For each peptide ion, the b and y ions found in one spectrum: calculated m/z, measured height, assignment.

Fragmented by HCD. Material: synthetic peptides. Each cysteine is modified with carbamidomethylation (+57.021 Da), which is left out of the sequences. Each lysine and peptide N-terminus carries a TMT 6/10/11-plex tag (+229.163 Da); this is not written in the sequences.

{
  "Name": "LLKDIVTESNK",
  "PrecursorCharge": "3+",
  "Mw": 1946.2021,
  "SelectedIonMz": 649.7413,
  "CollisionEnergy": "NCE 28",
  "mz": [343.254, 376.276, 404.224, 407.302, 456.338, 464.815, 490.319, 521.357, 570.891, 577.351, 621.415, 685.937, 706.393, 729.453, 746.443, 786.474, 802.985, 807.441, 906.509, 1019.593],
  "rel_int": [7, 6, 2, 7, 2, 100, 5, 43, 53, 14, 11, 13, 5, 4, 2, 2, 4, 9, 5, 7],
  "ion": ["b(1)", "y(1)", "y(5) 2+", "b(3) 2+", "b(2)", "b(4) 2+", "y(2)", "b(5) 2+", "b(6) 2+", "y(3)", "b(7) 2+", "b(8) 2+", "y(4)", "b(9) 2+", "y(9) 2+", "b(10) 2+", "y(10) 2+", "y(5)", "y(6)", "y(7)"]
}

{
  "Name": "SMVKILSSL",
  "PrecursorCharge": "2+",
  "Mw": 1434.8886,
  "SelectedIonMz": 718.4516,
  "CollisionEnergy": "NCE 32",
  "mz": [219.134, 306.166, 317.202, 448.243, 452.788, 494.834, 509.330, 547.311, 565.872, 609.388, 652.904, 889.592, 904.569, 988.660, 1017.653, 1119.701, 1130.737],
  "rel_int": [3, 2, 10, 9, 21, 1, 49, 10, 100, 72, 44, 9, 2, 4, 2, 7, 2],
  "ion": ["y(2)", "y(3)", "b(1)", "b(2)", "b(4) 2+", "y(7) 2+", "b(5) 2+", "b(3)", "b(6) 2+", "b(7) 2+", "b(8) 2+", "y(6)", "b(4)", "y(7)", "b(5)", "y(8)", "b(6)"]
}

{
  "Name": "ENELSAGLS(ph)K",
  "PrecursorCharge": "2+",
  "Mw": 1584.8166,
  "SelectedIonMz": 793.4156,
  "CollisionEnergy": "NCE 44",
  "mz": [359.213, 376.276, 473.256, 602.298, 715.382, 784.417, 802.414, 873.452, 930.473],
  "rel_int": [64, 51, 44, 100, 33, 10, 28, 8, 13],
  "ion": ["b(1)", "y(1)", "b(2)", "b(3)", "b(4)", "y(5)", "b(5)", "b(6)", "b(7)"]
}

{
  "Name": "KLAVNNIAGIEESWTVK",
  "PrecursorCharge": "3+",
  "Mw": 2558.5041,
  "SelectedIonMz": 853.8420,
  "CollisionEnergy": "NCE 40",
  "mz": [294.218, 350.760, 376.276, 386.278, 435.812, 475.344, 492.834, 549.855, 576.392, 587.428, 606.397, 641.916, 670.427, 700.512, 726.969, 762.471, 771.549, 849.503, 870.618, 978.546, 984.661, 1098.703, 1107.588, 1211.788, 1277.694, 1339.846, 1348.731],
  "rel_int": [4, 9, 36, 25, 16, 20, 49, 100, 24, 10, 23, 13, 14, 6, 1, 6, 8, 9, 5, 4, 5, 10, 4, 1, 2, 1, 2],
  "ion": ["b(1) 2+", "b(2) 2+", "y(1)", "b(3) 2+", "b(4) 2+", "y(2)", "b(5) 2+", "b(6) 2+", "y(3)", "b(1)", "b(7) 2+", "b(8) 2+", "b(9) 2+", "b(2)", "b(10) 2+", "y(4)", "b(3)", "y(5)", "b(4)", "y(6)", "b(5)", "b(6)", "y(7)", "b(7)", "y(9)", "b(9)", "y(10)"]
}

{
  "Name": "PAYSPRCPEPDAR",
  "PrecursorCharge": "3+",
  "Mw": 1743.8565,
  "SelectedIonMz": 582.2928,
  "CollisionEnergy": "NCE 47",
  "mz": [175.119, 246.156, 327.223, 361.183, 398.260, 451.258, 458.236, 531.274, 549.261, 561.323, 587.278, 644.321, 648.355, 684.331, 750.361, 844.362],
  "rel_int": [34, 100, 1, 2, 23, 6, 22, 4, 1, 18, 1, 4, 15, 12, 3, 5],
  "ion": ["y(1)", "y(2)", "b(1)", "y(3)", "b(2)", "b(6) 2+", "y(4)", "b(7) 2+", "y(9) 2+", "b(3)", "y(5)", "b(9) 2+", "b(4)", "y(6)", "b(11) 2+", "y(7)"]
}

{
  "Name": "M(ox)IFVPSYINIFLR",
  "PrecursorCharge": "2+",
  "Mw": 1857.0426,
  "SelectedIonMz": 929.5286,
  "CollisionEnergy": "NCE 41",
  "mz": [175.119, 288.203, 377.206, 435.271, 490.290, 548.355, 637.358, 662.398, 736.427, 775.482, 920.511, 938.546, 1025.578, 1083.575, 1122.631, 1221.699, 1310.702, 1368.767, 1481.851],
  "rel_int": [80, 10, 42, 14, 17, 12, 24, 10, 27, 7, 7, 11, 8, 5, 100, 21, 1, 26, 14],
  "ion": ["y(1)", "y(2)", "b(1)", "y(3)", "b(2)", "y(4)", "b(3)", "y(5)", "b(4)", "y(6)", "b(6)", "y(7)", "y(8)", "b(7)", "y(9)", "y(10)", "b(9)", "y(11)", "y(12)"]
}

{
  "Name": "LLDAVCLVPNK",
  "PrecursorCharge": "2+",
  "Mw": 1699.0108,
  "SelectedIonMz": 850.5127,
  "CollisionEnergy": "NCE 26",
  "mz": [343.254, 376.276, 456.338, 490.319, 571.365, 587.371, 642.402, 686.440, 741.471, 799.524, 901.501, 959.555, 1014.586, 1058.623, 1113.654, 1129.660, 1244.687, 1324.750, 1357.771],
  "rel_int": [12, 6, 12, 2, 37, 100, 13, 14, 21, 6, 9, 19, 19, 7, 67, 27, 10, 2, 9],
  "ion": ["b(1)", "y(1)", "b(2)", "y(2)", "b(3)", "y(3)", "b(4)", "y(4)", "b(5)", "y(5)", "b(6)", "y(6)", "b(7)", "y(7)", "b(8)", "y(8)", "y(9)", "b(10)", "y(10)"]
}

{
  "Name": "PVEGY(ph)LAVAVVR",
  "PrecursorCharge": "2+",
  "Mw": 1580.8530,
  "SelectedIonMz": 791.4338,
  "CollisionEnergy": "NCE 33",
  "mz": [175.119, 274.187, 327.223, 373.256, 426.291, 444.293, 543.361, 555.334, 612.355, 614.398, 727.482, 855.385, 968.469, 970.512, 1027.534, 1039.506, 1138.575, 1156.576, 1209.612, 1255.645, 1308.680, 1407.749],
  "rel_int": [100, 33, 4, 30, 65, 71, 17, 65, 10, 9, 41, 19, 20, 5, 53, 50, 76, 18, 36, 11, 25, 35],
  "ion": ["y(1)", "y(2)", "b(1)", "y(3)", "b(2)", "y(4)", "y(5)", "b(3)", "b(4)", "y(6)", "y(7)", "b(5)", "b(6)", "y(8)", "y(9)", "b(7)", "b(8)", "y(10)", "b(9)", "y(11)", "b(10)", "b(11)"]
}

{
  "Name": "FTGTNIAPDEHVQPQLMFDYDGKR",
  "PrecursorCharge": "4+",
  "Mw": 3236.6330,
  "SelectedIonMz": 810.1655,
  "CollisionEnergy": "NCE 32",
  "mz": [175.119, 295.203, 352.716, 377.239, 434.248, 478.286, 533.611, 535.308, 565.296, 589.398, 630.816, 636.355, 655.007, 687.358, 698.021, 704.425, 706.854, 736.363, 750.398, 751.387, 756.388, 768.714, 792.393, 799.914, 820.418, 863.482, 863.943, 867.489, 868.944, 913.477, 932.973, 934.520, 954.474, 982.007, 982.516, 989.515, 1021.848, 1046.528, 1055.035, 1104.041, 1129.584, 1146.599, 1152.568, 1186.083, 1188.086, 1244.628, 1260.624, 1275.642, 1325.128, 1373.708, 1412.701, 1598.820, 1639.828],
  "rel_int": [5, 32, 1, 5, 34, 2, 1, 3, 3, 18, 4, 8, 10, 4, 10, 2, 38, 2, 57, 22, 18, 30, 10, 100, 19, 28, 34, 8, 2, 31, 3, 52, 2, 10, 10, 2, 1, 6, 1, 4, 3, 14, 28, 4, 4, 6, 3, 17, 2, 2, 1, 6, 1],
  "ion": ["y(1)", "y(3) 2+", "y(4) 2+", "b(1)", "y(5) 2+", "b(2)", "y(11) 3+", "b(3)", "y(7) 2+", "y(3)", "y(8) 2+", "b(4)", "y(14) 3+", "y(9) 2+", "y(15) 3+", "y(4)", "b(11) 2+", "y(16) 3+", "b(5)", "y(10) 2+", "b(12) 2+", "y(17) 3+", "y(18) 3+", "y(11) 2+", "b(13) 2+", "b(6)", "y(12) 2+", "y(5)", "b(14) 2+", "y(13) 2+", "b(15) 2+", "b(7)", "y(23) 3+", "y(14) 2+", "y(6)", "b(16) 2+", "b(23) 3+", "y(15) 2+", "b(17) 2+", "y(16) 2+", "y(7)", "b(9)", "y(17) 2+", "b(19) 2+", "y(18) 2+", "y(19) 2+", "y(8)", "b(10)", "b(21) 2+", "y(9)", "b(11)", "y(11)", "b(13)"]
}

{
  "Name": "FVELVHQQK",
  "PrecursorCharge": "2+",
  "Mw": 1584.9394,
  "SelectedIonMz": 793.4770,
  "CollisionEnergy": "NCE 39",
  "mz": [376.276, 377.239, 385.230, 476.307, 504.334, 605.350, 632.393, 718.434, 769.452, 817.502, 868.520, 954.561, 981.604, 1082.620, 1110.647, 1209.715, 1210.678],
  "rel_int": [23, 56, 2, 31, 25, 100, 25, 64, 27, 34, 7, 7, 3, 3, 3, 2, 1],
  "ion": ["y(1)", "b(1)", "y(4) 2+", "b(2)", "y(2)", "b(3)", "y(3)", "b(4)", "y(4)", "b(5)", "y(5)", "b(6)", "y(6)", "b(7)", "y(7)", "y(8)", "b(8)"]
}

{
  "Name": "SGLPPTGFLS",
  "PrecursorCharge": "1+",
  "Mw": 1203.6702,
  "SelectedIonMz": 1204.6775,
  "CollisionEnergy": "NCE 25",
  "mz": [317.202, 374.224, 487.308, 584.361, 621.324, 718.377, 782.461, 831.461, 839.482, 888.483, 986.551, 1099.635],
  "rel_int": [2, 3, 49, 7, 2, 100, 7, 2, 5, 2, 12, 20],
  "ion": ["b(1)", "b(2)", "b(3)", "b(4)", "y(6)", "y(7)", "b(6)", "y(8)", "b(7)", "y(9)", "b(8)", "b(9)"]
}

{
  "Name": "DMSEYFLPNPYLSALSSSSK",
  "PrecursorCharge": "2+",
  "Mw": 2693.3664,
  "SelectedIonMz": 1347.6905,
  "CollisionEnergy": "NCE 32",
  "mz": [345.197, 376.276, 463.308, 476.238, 550.340, 563.270, 637.372, 692.312, 724.404, 837.488, 855.376, 908.525, 995.557, 1002.444, 1108.641, 1115.528, 1326.624, 1368.757, 1579.853],
  "rel_int": [14, 19, 8, 13, 10, 7, 15, 31, 31, 16, 48, 7, 22, 70, 10, 100, 14, 16, 36],
  "ion": ["b(1)", "y(1)", "y(2)", "b(2)", "y(3)", "b(3)", "y(4)", "b(4)", "y(5)", "y(6)", "b(5)", "y(7)", "y(8)", "b(6)", "y(9)", "b(7)", "b(9)", "y(11)", "y(13)"]
}

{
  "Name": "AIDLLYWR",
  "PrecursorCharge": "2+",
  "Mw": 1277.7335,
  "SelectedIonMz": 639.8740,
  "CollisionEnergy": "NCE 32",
  "mz": [175.119, 301.207, 361.198, 414.291, 524.262, 529.318, 637.346, 642.402, 750.430, 755.486, 865.457, 918.550, 978.541, 1104.629],
  "rel_int": [45, 22, 7, 12, 5, 100, 5, 34, 78, 61, 12, 47, 16, 9],
  "ion": ["y(1)", "b(1)", "y(2)", "b(2)", "y(3)", "b(3)", "y(4)", "b(4)", "y(5)", "b(5)", "y(6)", "b(6)", "y(7)", "b(7)"]
}